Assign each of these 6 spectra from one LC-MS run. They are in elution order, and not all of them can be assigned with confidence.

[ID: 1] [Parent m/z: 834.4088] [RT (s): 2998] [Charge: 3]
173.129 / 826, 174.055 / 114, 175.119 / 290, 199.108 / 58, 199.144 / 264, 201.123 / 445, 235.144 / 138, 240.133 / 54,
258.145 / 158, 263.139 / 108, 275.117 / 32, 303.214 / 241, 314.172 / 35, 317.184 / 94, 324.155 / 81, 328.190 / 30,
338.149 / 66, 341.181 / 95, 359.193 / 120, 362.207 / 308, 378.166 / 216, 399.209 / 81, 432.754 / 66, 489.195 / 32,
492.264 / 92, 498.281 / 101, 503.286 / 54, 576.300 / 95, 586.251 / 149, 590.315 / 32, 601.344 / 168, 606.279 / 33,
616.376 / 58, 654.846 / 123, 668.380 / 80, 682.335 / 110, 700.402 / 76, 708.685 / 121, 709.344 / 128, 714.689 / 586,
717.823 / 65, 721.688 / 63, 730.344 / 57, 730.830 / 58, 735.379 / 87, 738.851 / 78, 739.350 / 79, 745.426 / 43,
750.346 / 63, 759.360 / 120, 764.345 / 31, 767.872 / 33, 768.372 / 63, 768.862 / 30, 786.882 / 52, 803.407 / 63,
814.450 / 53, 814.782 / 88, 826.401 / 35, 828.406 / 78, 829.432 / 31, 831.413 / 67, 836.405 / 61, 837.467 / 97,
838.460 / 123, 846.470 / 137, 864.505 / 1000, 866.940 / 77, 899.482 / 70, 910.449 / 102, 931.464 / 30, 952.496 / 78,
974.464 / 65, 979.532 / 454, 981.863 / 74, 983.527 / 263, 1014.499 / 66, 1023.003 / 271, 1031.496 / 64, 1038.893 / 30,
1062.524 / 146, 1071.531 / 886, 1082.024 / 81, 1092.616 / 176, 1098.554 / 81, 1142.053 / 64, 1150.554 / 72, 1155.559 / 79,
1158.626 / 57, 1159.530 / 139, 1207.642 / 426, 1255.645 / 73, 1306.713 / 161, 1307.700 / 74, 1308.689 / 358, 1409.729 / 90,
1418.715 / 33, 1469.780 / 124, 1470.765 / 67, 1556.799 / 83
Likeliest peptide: TVGTPPEFDFTPLDHTELAEKR picked at isotope +1 - 90%
Fragment annotation: [(173.129, "a2"), (175.119, "y1"), (199.108, "TP internal"), (201.123, "b2"), (240.133, "b3-H2O"), (258.145, "b3"), (303.214, "y2"), (314.172, "ELA internal"), (324.155, "PPE internal"), (341.181, "b4-H2O"), (359.193, "b4"), (489.195, "PEFD internal"), (492.264, "y8 2+"), (503.286, "y4"), (586.251, "PPEFD internal"), (616.376, "y5"), (654.846, "y11 2+"), (682.335, "b7"), (745.426, "y6"), (828.406, "parent-NH3 3+"), (829.432, "y7-NH3"), (836.405, "y14 2+"), (846.470, "y7"), (974.464, "y16 2+"), (983.527, "y8"), (1014.499, "y17-NH3 2+"), (1023.003, "y17 2+"), (1062.524, "y18-H2O 2+"), (1071.531, "y18 2+"), (1098.554, "y9"), (1142.053, "y20-NH3 2+"), (1150.554, "y20 2+"), (1308.689, "y11"), (1409.729, "y12"), (1556.799, "y13")]

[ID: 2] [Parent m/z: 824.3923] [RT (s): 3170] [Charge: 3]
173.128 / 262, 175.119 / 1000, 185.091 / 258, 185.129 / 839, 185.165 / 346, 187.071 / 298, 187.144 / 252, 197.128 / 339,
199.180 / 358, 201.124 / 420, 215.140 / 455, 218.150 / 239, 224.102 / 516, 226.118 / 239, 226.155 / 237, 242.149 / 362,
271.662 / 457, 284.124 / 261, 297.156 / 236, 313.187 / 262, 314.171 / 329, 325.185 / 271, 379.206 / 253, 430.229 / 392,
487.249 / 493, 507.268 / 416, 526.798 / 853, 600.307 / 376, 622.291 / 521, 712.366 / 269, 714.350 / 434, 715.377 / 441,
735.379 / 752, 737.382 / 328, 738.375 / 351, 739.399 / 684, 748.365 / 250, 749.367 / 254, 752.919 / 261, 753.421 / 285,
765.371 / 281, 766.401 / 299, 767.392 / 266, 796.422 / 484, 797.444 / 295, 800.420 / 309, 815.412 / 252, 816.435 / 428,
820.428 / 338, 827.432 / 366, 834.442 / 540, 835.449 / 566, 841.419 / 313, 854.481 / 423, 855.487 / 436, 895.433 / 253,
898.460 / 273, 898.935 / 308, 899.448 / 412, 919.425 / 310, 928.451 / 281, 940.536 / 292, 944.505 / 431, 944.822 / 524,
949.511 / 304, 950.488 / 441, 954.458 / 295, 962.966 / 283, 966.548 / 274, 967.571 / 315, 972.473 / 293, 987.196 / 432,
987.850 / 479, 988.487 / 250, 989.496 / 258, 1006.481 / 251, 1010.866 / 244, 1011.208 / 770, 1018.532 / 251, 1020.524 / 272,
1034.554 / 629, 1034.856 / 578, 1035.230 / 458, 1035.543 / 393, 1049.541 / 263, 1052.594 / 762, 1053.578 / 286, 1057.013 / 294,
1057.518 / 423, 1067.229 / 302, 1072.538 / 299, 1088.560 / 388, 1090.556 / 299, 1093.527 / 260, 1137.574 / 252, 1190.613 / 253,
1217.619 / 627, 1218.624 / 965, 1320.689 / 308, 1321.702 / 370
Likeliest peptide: GETATSGAPAEGTPSTSLVLDQFGR + a sodium ion in place of a proton (+21.982 Da) (site open) - 90%
Fragment annotation: [(175.119, "y1"), (187.071, "b2"), (379.206, "y3"), (507.268, "y4"), (622.291, "y5"), (735.379, "y6"), (739.399, "y14 2+"), (816.435, "y7-H2O"), (834.442, "y7"), (835.449, "y7 isotope"), (841.419, "y16-H2O 2+"), (898.935, "y17 2+"), (954.458, "y19-NH3 2+"), (962.966, "y19 2+"), (1006.481, "y20 2+"), (1034.554, "y9"), (1057.013, "y21 2+"), (1057.518, "y21 2+ isotope")]

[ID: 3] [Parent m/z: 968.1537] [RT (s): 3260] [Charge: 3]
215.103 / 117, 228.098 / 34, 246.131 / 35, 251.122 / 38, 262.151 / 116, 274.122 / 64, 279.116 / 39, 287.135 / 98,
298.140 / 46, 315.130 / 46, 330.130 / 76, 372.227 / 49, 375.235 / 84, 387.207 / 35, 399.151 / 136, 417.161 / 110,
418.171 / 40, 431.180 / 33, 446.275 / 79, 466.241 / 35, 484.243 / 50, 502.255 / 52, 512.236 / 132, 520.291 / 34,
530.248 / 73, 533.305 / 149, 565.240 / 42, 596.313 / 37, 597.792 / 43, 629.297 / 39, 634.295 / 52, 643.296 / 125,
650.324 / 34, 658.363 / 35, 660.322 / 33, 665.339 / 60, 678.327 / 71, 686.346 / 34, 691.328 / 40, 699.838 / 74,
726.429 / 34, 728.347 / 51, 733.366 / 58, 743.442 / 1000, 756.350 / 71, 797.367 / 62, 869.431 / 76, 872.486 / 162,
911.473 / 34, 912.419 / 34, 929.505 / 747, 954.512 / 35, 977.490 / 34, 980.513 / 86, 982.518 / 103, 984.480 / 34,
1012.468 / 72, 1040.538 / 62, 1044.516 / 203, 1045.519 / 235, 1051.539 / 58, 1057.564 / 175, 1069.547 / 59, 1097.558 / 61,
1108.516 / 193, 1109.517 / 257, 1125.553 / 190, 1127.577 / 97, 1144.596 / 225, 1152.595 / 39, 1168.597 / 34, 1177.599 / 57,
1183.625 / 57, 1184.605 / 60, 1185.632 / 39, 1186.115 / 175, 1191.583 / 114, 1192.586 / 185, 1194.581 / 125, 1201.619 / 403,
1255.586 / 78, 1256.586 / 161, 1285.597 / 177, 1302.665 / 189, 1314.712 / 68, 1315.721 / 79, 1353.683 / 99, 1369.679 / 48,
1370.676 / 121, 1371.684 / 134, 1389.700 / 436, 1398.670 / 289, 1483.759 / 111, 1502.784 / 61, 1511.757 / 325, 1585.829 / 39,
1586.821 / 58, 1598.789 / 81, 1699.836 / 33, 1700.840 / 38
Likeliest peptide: DVDSLPDRNIC(cam)LISTGSQGEPLSALSR picked at isotope +2 - 99%
Fragment annotation: [(215.103, "b2"), (262.151, "y2"), (274.122, "IC(cam) internal"), (315.130, "QGE internal"), (330.130, "b3"), (372.227, "y7 2+"), (375.235, "y3"), (387.207, "IC(cam)L internal"), (399.151, "b4-H2O"), (417.161, "b4"), (446.275, "y4"), (502.255, "a5"), (512.236, "b5-H2O"), (530.248, "b5"), (533.305, "y5"), (596.313, "PDRNI internal"), (634.295, "b11-H2O 2+"), (643.296, "b11 2+"), (686.346, "y14-H2O 2+"), (691.328, "b12-NH3 2+"), (699.838, "b12 2+"), (743.442, "y7"), (756.350, "PDRNIC(cam) internal"), (872.486, "y8"), (929.505, "y9"), (984.480, "a9"), (1012.468, "b9"), (1040.538, "y10-NH3"), (1057.564, "y10"), (1097.558, "a10"), (1125.553, "b10"), (1127.577, "y11-NH3"), (1144.596, "y11"), (1177.599, "y22-NH3 2+"), (1186.115, "y22 2+"), (1201.619, "y12"), (1285.597, "b11"), (1302.665, "y13"), (1370.676, "a12"), (1371.684, "y14-H2O"), (1389.700, "y14"), (1398.670, "b12"), (1483.759, "a13"), (1502.784, "y15"), (1511.757, "b13"), (1598.789, "b14"), (1699.836, "b15"), (1700.840, "b15 isotope")]

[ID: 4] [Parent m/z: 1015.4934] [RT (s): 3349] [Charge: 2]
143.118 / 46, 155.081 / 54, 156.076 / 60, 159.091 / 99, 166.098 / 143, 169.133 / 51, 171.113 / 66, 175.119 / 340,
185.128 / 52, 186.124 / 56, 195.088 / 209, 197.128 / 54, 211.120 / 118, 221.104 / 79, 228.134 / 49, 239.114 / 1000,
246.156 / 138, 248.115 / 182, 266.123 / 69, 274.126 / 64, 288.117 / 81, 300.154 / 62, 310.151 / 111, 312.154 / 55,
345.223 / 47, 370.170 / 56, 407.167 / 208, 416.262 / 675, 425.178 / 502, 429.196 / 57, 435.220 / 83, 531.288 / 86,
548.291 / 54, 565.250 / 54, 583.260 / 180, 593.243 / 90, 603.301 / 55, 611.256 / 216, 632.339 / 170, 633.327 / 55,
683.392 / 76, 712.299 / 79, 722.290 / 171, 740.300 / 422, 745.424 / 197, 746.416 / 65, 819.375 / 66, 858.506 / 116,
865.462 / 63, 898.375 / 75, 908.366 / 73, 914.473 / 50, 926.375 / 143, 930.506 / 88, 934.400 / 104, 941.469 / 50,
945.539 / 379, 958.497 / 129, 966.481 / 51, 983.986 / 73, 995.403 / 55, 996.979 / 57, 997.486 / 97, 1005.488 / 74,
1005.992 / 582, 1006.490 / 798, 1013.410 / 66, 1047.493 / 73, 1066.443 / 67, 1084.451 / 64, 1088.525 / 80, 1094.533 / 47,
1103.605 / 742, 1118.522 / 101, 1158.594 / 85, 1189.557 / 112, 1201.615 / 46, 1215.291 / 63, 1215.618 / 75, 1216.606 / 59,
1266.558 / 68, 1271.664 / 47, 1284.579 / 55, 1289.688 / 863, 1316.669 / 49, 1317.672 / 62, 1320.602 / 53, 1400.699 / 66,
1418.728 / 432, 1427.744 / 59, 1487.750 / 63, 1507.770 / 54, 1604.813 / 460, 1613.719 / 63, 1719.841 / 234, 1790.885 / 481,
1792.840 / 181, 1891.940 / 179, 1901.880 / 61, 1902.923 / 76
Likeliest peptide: HTADWEWSASLLTDAVAR picked at isotope +1 - 99%
Fragment annotation: [(143.118, "AV-CO internal"), (159.091, "immonium W"), (171.113, "AV internal"), (175.119, "y1"), (211.120, "a2"), (221.104, "b2-H2O"), (239.114, "b2"), (246.156, "y2"), (288.117, "TAD internal"), (310.151, "b3"), (345.223, "y3"), (407.167, "b4-H2O"), (416.262, "y4"), (425.178, "b4"), (531.288, "y5"), (583.260, "a5"), (593.243, "b5-H2O"), (611.256, "b5"), (632.339, "y6"), (722.290, "b6-H2O"), (740.300, "b6"), (745.424, "y7"), (858.506, "y8"), (908.366, "b7-H2O"), (926.375, "b7"), (945.539, "y9"), (995.403, "b8-H2O"), (1005.992, "parent-H2O 2+"), (1006.490, "parent-NH3 2+"), (1013.410, "b8"), (1066.443, "b9-H2O"), (1084.451, "b9"), (1103.605, "y11"), (1266.558, "b11-H2O"), (1271.664, "y12-H2O"), (1284.579, "b11"), (1289.688, "y12"), (1418.728, "y13"), (1604.813, "y14"), (1613.719, "b14"), (1719.841, "y15"), (1790.885, "y16"), (1891.940, "y17")]

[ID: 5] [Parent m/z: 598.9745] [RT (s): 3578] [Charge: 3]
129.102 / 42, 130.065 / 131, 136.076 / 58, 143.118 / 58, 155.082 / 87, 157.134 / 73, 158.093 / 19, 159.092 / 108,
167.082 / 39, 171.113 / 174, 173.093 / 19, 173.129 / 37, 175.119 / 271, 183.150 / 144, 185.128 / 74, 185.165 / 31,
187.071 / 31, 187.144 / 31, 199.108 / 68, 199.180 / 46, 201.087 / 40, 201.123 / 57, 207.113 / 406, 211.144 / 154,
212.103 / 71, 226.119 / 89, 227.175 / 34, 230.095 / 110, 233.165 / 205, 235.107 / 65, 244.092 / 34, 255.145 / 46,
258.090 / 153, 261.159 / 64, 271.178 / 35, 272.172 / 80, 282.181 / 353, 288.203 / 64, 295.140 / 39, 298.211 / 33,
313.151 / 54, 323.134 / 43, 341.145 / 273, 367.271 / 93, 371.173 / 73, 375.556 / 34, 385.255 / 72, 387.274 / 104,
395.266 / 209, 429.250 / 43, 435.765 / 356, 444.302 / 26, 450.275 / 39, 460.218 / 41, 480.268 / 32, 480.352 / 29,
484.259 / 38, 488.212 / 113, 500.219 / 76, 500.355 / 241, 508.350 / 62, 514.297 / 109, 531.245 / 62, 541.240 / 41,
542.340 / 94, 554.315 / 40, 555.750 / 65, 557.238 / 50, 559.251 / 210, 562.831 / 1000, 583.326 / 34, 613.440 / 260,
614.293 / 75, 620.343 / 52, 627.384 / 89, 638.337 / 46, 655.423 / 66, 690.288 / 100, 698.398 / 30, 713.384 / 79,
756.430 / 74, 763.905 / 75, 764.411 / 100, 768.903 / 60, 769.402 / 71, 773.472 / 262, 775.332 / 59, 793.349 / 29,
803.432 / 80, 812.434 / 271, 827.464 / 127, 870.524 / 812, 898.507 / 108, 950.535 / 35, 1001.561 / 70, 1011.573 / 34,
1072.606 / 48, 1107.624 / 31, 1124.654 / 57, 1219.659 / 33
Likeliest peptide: SFPGGEFAMPC(cam)ILVLR picked at isotope +1 - 99%
Fragment annotation: [(158.093, "y1-NH3"), (175.119, "y1"), (207.113, "a2"), (212.103, "PGG internal"), (235.107, "b2"), (244.092, "GGE internal"), (271.178, "y2-NH3"), (288.203, "y2"), (341.145, "PGGE internal"), (371.173, "b4-H2O"), (387.274, "y3"), (435.765, "y7 2+"), (484.259, "PC(cam)IL internal"), (488.212, "PGGEF internal"), (500.355, "y4"), (557.238, "b6-H2O"), (559.251, "PGGEFA internal"), (583.326, "PC(cam)ILV internal"), (613.440, "y5"), (773.472, "y6"), (775.332, "b8-H2O"), (793.349, "b8"), (870.524, "y7"), (1001.561, "y8"), (1072.606, "y9"), (1219.659, "y10")]

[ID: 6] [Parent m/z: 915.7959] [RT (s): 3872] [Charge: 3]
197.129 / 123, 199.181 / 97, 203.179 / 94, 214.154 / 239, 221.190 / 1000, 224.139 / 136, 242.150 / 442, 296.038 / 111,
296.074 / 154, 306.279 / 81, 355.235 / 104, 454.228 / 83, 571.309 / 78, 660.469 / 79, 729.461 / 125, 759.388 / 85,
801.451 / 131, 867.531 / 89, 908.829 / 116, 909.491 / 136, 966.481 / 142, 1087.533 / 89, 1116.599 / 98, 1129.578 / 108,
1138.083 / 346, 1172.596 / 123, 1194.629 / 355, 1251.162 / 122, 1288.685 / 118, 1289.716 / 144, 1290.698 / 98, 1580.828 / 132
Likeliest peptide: SVDVAVELSGGIRDDDSLDAALATGAAR picked at isotope +1 - 60%
Fragment annotation: [(454.228, "b5-H2O"), (571.309, "b6"), (801.451, "y9"), (966.481, "y20 2+"), (1087.533, "y22 2+"), (1116.599, "y12"), (1172.596, "y24 2+")]

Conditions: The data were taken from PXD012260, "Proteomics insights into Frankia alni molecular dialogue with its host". In terms of species, the sample is from Frankia alni ACN14a. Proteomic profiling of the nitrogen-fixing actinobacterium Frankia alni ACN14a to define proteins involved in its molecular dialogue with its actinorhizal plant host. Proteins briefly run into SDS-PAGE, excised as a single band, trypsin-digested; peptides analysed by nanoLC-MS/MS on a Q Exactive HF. Sample details: strain: ACN14a. Protein digestion was performed with trypsin.